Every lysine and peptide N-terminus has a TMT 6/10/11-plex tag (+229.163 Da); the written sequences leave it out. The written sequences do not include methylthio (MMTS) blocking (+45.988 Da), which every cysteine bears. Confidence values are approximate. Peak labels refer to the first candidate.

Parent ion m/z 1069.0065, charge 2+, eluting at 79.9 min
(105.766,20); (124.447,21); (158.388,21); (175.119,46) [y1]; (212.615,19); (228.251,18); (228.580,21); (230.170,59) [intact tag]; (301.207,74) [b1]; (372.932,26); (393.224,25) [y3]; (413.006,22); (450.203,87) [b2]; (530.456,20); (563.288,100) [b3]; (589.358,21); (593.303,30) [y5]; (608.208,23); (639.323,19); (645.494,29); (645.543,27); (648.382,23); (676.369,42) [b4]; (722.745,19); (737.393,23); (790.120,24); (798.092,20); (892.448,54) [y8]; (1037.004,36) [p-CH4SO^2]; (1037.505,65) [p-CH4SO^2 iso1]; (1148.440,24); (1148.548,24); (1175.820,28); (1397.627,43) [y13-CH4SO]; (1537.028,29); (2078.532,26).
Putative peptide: ACLISM[+15.9949]GYDLGEAEFAR [near certain]
PTMs: oxidation on M6 | Formula: C89[13C]4H146N21[15N]O29S3 | Monoisotopic mass: 2135.9893 Da | Backbone bonds with an ion: 8 of 16 | Protein: F-actin cross-linking protein (ACTN2, G1TEM1) | Location: 779-795 | Protein's organism: Oryctolagus cuniculus | Observed mass: 2135.998 Da

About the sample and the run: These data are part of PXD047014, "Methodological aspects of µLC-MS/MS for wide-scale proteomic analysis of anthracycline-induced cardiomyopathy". Sample origin: Oryctolagus cuniculus. Conditions of this sample: strain: New Zealand White; material: left ventricular myocardium; tmt channels: daunorubicin-treated and saline control, 3 animals each. Proteins were proteolysed with trypsin. Peptides were fragmented with HCD and the spectra were recorded on Q Exactive.